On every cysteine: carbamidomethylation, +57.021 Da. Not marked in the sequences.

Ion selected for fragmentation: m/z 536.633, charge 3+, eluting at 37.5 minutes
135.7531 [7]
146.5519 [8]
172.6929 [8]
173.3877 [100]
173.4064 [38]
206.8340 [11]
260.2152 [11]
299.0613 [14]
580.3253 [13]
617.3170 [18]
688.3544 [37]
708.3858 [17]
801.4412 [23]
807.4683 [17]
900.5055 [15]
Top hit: HMLVVQVIAQQWR
How sure: 90%
Could also be: none
Molecular formula: C73H118N22O17S; Monoisotopic mass: 1606.8766 Da; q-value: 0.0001; Source protein: cytochrome-c oxidase (ctaC2, A0A0D8FR91); Protein's organism: Ferrimicrobium acidiphilum; Neutral mass: 1606.877 Da
Assignments:
617.3170 y4
688.3544 y5
801.4412 y6
900.5055 y7
580.3253 b5
708.3858 b6
807.4683 b7

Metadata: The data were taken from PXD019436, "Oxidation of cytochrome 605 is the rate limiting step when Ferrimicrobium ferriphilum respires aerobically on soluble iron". Sample origin: Ferrimicrobium acidiphilum DSM 19497. Sample conditions: run type: fraction series; strain: DSM 19497; material: cells; fraction: basic reverse phase fraction 08. The protease here was trypsin. Run on Orbitrap Fusion, fragmented with HCD.